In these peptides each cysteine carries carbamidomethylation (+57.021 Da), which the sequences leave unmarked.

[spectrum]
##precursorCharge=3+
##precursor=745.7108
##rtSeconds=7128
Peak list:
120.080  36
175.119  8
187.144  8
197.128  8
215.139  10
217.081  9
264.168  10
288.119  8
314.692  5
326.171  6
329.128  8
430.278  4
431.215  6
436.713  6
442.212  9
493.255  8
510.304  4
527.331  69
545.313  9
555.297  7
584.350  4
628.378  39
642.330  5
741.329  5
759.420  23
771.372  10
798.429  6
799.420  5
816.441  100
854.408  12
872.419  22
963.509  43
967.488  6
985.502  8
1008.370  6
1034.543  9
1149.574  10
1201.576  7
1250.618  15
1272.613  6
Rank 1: LTESPACLITDAFGMTPALAR (prob. 99%)
Molecular formula: C97H159N25O31S2 | Species: Mycobacterium tuberculosis | Precursor neutral mass: 2234.111 Da | Residues whose order the peaks leave open: L1-T2, E3-S4, P5-L8, A18-A20
Peak labels: {"120.080": "imm. F", "175.119": "y_1", "187.144": "a_2", "197.128": "b_2-H2O", "215.139": "b_2", "217.081": "ES internal", "264.168": "y_5 2+", "288.119": "TDA internal", "314.692": "y_6 2+", "326.171": "b_3-H2O", "329.128": "PAC internal", "430.278": "y_4", "431.215": "b_4", "442.212": "PACL internal", "510.304": "y_5-NH3", "527.331": "y_5", "555.297": "PACLI internal", "628.378": "y_6", "741.329": "b_7-H2O", "759.420": "y_7", "798.429": "y_8-H2O", "799.420": "y_8-NH3", "816.441": "y_8", "854.408": "b_8-H2O", "872.419": "b_8", "963.509": "y_9", "967.488": "b_9-H2O", "985.502": "b_9", "1034.543": "y_10", "1149.574": "y_11", "1201.576": "b_11", "1250.618": "y_12", "1272.613": "b_12"}

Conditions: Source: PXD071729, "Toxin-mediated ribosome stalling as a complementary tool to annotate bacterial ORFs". Sampled organism(s): Mycobacterium tuberculosis H37Rv. Digestion of the proteins employed trypsin. Instrument | Orbitrap Eclipse.